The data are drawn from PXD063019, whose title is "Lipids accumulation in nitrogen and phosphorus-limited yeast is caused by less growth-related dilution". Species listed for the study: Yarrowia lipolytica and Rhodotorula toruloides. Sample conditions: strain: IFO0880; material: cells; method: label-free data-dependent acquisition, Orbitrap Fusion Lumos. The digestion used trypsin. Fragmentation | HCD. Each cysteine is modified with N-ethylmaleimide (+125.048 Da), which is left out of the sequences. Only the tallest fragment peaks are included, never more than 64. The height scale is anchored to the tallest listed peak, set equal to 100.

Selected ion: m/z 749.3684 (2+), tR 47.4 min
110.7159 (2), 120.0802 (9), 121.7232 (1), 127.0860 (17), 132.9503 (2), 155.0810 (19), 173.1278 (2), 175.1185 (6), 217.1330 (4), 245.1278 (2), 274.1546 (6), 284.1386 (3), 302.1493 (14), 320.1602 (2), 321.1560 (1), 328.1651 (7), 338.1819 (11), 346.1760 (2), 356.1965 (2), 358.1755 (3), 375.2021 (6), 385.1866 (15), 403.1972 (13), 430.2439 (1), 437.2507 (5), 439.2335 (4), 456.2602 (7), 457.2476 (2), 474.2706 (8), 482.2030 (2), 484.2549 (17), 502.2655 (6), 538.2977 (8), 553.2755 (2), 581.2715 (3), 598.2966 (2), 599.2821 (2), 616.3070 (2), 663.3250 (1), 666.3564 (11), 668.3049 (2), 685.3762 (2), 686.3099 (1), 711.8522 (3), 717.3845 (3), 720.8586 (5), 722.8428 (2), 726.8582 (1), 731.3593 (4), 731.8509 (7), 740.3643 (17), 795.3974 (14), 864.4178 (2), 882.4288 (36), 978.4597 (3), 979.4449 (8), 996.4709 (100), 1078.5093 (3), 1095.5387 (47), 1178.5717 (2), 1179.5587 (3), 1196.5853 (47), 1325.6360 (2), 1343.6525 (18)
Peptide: GPFTVNSEQTVYR
Chance of being right: 99%
Mods: none; Molecular formula: C66H100N18O22; Calculated monoisotopic mass: 1496.7260 Da; Matched intensity: 90%; Cleavages seen: 12 of 12; Observed mass: 1496.722 Da; Residues whose order the peaks leave open: none
Explained peaks:
110.7159 2 ?
120.0802 9 imm. F
121.7232 1 ?
127.0860 17 a(2)
132.9503 2 ?
155.0810 19 b(2)
173.1278 2 ?
175.1185 6 y(1)
217.1330 4 int(PF-CO)
245.1278 2 int(PF)
274.1546 6 a(3)
284.1386 3 b(3)-H2O
302.1493 14 b(3)
320.1602 2 ?
321.1560 1 y(2)-NH3
328.1651 7 int(PFT-H2O)
338.1819 11 y(2)
346.1760 2 int(PFT)
356.1965 2 ?
358.1755 3 ?
375.2021 6 a(4)
385.1866 15 b(4)-H2O
403.1972 13 b(4)
430.2439 1 ?
437.2507 5 y(3)
439.2335 4 ?
456.2602 7 ?
457.2476 2 ?
474.2706 8 a(5)
482.2030 2 ?
484.2549 17 b(5)-H2O
502.2655 6 b(5)
538.2977 8 y(4)
553.2755 2 ?
581.2715 3 ?
598.2966 2 b(6)-H2O
599.2821 2 b(6)-NH3
616.3070 2 b(6)
663.3250 1 y(11)-H2O^2+
666.3564 11 y(5)
668.3049 2 ?
685.3762 2 ?
686.3099 1 b(7)-NH3
711.8522 3 y(12)-H2O^2+
717.3845 3 ?
720.8586 5 y(12)^2+
722.8428 2 ?
726.8582 1 ?
731.3593 4 ?
731.8509 7 ?
740.3643 17 parent-H2O^2+
795.3974 14 y(6)
864.4178 2 y(7)-H2O
882.4288 36 y(7)
978.4597 3 y(8)-H2O
979.4449 8 y(8)-NH3
996.4709 100 y(8)
1078.5093 3 y(9)-NH3
1095.5387 47 y(9)
1178.5717 2 y(10)-H2O
1179.5587 3 y(10)-NH3
1196.5853 47 y(10)
1325.6360 2 y(11)-H2O
1343.6525 18 y(11)